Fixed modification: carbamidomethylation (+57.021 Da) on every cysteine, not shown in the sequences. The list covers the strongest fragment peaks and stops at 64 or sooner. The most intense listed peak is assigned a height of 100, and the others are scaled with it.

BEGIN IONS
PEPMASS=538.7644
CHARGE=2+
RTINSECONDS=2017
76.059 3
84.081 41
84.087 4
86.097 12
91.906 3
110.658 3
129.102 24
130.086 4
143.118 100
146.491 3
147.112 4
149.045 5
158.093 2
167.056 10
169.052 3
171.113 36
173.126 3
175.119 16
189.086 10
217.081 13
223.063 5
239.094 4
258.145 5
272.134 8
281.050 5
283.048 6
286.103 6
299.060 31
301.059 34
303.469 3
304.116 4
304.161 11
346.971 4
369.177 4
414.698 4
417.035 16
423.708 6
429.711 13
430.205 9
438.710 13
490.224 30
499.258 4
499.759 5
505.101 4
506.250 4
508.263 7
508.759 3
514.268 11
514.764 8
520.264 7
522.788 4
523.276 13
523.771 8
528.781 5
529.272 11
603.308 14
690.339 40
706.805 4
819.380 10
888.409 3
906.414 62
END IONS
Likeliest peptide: AVSESLGEER
P(correct): 99%
Modifications: none; Chemical formula: C43H73N13O19; Theoretical neutral mass: 1075.5146 Da; Intensity explained: 51%; Backbone bonds with an ion: 7 of 9; Species: Bacillus atrophaeus; Precursor neutral mass: 1075.514 Da
Peak annotations: 86.097 = imm. L/I; 143.118 = a2; 158.093 = y1-NH3; 171.113 = b2; 175.119 = y1; 189.086 = SE-CO internal; 217.081 = SE internal; 258.145 = b3; 286.103 = SES-H2O internal; 304.116 = SES internal; 304.161 = y2; 369.177 = b4-H2O; 490.224 = y4; 603.308 = y5; 690.339 = y6; 819.380 = y7; 888.409 = y8-H2O; 906.414 = y8

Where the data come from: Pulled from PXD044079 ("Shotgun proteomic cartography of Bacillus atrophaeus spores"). Sampled organism(s): Bacillus atrophaeus ATCC 9372. The sample: strain: ATCC 9372; material: spores; extract: SDS-PAGE single band, trypsin digest. The peptides come from proteins digested with trypsin. Analysis was carried out on Q Exactive HF.